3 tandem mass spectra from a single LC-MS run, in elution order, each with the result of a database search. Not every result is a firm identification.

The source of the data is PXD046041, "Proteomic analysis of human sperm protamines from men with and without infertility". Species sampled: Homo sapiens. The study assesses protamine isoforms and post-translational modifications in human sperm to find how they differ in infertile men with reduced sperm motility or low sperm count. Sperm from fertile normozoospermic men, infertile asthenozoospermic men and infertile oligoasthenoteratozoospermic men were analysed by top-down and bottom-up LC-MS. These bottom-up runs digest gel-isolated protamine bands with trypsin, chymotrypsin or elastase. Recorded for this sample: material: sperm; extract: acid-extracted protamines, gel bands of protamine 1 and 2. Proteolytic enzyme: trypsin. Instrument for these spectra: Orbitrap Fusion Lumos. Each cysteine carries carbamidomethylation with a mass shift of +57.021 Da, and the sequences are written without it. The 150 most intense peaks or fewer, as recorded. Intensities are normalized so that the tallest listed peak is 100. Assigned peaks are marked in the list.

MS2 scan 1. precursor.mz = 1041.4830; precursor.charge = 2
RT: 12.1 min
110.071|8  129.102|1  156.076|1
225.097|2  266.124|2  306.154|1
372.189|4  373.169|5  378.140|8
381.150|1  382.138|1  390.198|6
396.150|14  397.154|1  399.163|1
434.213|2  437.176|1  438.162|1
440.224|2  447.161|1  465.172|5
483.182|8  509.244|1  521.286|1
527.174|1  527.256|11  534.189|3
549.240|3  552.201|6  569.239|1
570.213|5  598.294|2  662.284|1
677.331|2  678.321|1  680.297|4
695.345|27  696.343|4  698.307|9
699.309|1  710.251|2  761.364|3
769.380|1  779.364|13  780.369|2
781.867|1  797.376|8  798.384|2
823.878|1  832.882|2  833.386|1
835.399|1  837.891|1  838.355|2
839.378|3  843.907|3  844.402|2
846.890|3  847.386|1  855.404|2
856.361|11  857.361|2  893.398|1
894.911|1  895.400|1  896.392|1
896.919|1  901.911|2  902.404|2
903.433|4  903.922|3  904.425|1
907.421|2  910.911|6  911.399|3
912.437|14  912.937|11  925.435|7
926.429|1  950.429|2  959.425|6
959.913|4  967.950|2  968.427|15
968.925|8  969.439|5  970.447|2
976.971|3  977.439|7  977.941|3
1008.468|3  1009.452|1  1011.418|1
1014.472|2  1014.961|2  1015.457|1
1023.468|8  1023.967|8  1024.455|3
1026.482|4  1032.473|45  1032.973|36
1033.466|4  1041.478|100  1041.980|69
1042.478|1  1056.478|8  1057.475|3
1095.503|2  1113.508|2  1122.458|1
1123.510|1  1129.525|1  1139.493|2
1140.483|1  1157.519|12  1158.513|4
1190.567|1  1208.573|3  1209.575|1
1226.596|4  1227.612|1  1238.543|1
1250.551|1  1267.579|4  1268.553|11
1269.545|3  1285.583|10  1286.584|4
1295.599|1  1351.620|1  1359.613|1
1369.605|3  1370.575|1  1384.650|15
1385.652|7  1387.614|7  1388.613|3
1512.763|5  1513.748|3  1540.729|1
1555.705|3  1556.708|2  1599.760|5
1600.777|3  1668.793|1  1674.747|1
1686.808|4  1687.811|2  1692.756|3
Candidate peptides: no confident match

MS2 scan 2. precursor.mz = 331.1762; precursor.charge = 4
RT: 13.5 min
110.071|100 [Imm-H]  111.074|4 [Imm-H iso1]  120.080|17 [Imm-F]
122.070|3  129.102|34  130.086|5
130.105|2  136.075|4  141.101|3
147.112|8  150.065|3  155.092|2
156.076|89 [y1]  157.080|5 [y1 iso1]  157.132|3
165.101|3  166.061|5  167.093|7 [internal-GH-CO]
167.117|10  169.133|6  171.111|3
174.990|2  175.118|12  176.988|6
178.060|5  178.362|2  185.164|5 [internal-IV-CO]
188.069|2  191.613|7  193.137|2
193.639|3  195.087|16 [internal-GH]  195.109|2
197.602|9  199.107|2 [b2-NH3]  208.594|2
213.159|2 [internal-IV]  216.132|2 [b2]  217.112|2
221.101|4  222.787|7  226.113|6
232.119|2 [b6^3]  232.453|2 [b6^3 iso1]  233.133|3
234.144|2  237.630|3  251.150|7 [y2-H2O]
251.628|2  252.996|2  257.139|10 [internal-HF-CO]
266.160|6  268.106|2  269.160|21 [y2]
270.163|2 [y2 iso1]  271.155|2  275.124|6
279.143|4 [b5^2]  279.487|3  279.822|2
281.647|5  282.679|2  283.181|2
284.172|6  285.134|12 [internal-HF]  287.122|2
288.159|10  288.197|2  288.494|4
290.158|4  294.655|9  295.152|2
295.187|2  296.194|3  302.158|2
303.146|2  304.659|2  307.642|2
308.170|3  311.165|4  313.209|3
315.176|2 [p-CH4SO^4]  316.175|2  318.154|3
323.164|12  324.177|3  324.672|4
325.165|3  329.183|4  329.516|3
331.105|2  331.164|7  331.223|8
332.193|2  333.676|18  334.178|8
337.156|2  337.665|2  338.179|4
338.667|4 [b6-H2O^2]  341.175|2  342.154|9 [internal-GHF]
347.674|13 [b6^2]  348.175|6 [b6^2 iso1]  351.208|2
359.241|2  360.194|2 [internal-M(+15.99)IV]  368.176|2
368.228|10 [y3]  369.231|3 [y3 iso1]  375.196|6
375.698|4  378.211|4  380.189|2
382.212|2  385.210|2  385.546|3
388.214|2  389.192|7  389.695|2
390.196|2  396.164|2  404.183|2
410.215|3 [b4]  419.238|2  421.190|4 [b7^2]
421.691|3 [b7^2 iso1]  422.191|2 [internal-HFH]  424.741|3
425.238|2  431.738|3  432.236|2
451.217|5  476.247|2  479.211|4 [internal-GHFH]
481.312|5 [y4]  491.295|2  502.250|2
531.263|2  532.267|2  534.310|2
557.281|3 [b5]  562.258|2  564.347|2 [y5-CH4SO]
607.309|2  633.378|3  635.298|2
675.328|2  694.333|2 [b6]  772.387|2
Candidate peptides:
1. SKGHFHM(+15.99)IVIH: 98%
Formula: C60H92N18O14S; Intensity explained: 47%; Residues whose order the peaks leave open: S1-K2, G3-H4

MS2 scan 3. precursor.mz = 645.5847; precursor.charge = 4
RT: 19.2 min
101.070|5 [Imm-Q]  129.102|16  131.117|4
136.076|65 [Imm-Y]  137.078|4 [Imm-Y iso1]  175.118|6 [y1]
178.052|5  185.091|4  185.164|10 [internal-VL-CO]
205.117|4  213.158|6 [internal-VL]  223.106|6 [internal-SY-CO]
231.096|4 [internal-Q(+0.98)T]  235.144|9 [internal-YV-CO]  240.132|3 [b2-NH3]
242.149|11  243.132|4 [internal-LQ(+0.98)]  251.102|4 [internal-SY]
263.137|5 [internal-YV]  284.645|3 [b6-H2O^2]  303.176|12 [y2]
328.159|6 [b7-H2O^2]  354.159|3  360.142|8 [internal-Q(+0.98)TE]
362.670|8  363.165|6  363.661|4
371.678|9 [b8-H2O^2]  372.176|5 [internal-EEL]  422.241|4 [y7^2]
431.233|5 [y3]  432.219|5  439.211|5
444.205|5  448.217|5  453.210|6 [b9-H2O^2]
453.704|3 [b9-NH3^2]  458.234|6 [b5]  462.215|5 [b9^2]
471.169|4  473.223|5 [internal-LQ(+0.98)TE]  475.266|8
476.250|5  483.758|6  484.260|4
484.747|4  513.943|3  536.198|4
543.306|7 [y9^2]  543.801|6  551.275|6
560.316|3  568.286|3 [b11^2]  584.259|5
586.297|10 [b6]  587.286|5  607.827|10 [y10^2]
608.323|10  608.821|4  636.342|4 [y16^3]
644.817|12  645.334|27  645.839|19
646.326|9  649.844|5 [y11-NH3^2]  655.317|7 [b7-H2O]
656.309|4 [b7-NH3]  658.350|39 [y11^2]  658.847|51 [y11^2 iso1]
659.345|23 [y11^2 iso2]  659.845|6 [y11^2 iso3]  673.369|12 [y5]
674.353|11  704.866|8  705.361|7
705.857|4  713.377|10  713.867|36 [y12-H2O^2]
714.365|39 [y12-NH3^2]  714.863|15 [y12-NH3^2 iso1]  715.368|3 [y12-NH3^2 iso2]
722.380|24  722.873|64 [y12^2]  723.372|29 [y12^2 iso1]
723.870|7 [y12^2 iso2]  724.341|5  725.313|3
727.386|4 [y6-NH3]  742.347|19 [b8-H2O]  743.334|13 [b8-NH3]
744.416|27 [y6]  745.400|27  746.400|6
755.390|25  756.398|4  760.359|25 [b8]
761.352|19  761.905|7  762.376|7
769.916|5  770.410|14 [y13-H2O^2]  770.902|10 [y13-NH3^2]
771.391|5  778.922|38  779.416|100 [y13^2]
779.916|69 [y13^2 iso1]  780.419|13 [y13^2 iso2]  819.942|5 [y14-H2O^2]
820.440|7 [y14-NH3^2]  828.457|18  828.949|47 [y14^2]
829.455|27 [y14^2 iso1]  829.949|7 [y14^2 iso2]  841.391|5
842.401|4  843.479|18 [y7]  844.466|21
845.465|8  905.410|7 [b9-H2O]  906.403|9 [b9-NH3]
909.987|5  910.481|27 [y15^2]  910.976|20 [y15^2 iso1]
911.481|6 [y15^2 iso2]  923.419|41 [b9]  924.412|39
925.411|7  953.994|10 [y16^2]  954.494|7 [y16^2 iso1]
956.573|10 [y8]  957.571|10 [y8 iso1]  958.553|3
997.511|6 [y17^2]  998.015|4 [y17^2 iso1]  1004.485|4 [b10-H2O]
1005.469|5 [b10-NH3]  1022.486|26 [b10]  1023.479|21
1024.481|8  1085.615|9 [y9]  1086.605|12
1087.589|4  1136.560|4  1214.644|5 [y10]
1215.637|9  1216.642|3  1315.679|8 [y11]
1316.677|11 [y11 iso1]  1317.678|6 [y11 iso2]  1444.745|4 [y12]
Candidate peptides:
1. KQGGSQSSYVLQ(+0.98)TEELVANKQQR: 75%
2. KQGGSQSSYVLQTEELVANKQQR via the M+1 peak: 15%
A deamidated peptide is hard to tell from a heavier isotope of the unmodified one.